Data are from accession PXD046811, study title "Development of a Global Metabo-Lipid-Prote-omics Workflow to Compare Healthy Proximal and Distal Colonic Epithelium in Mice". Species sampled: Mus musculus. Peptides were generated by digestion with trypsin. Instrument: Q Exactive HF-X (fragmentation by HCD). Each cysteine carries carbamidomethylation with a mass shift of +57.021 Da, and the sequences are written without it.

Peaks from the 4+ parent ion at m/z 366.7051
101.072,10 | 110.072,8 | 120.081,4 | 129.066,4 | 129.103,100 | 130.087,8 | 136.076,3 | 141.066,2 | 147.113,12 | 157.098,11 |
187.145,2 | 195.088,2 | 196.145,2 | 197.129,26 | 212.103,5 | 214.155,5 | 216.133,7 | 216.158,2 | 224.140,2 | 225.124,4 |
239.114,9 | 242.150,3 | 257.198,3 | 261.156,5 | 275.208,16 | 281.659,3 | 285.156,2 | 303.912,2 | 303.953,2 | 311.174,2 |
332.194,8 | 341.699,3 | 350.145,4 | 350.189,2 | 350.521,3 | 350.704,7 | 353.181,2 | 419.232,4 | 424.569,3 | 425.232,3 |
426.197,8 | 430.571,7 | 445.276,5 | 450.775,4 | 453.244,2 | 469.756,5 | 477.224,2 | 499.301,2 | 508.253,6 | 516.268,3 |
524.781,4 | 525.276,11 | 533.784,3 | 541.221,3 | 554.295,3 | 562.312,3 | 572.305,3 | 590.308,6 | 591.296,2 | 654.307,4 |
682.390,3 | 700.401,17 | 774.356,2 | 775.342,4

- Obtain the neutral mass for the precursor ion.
  That works out to 1462.791 Da: (m/z − 1.00728) × 4.

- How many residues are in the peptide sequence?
  Its length is 13 residues.

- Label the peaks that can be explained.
  147.113 = y1 +K; 275.208 = y2 +K; 700.401 = y6; 350.704 = y6++; 419.232 = y7++ +H; 469.756 = y8++ +T; 533.784 = y9++ +Q; 157.098 = b2 +GV; 285.156 = b3 +Q; 130.087 = y1-NH3; 257.198 = y2-H2O; 682.390 = y6-H2O; 341.699 = y6-H2O++; 524.781 = y9-H2O++; 525.276 = y9-NH3++; 129.103 = a2; 212.103 = int(PN); 214.155 = int(QL-CO); 239.114 = int(TH); 242.150 = int(QL); 311.174 = int(PNV); 426.197 = int(PNVD); 554.295 = int(PNVDK); 101.072 = imm(Q); 110.072 = imm(H)

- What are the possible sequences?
  1) GVQLQTHPNVDKK 99%

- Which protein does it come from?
  Coatomer subunit delta (Arcn1, Q5XJY5), residues 324 to 336.

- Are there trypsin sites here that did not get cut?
  Cleavage was missed after K12, for a total of 1.

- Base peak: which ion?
  The peak at m/z 129.103 is the ion a2, which here means the first 2 residues (GV), charge 1+, minus CO.

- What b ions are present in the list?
  b2 and b3.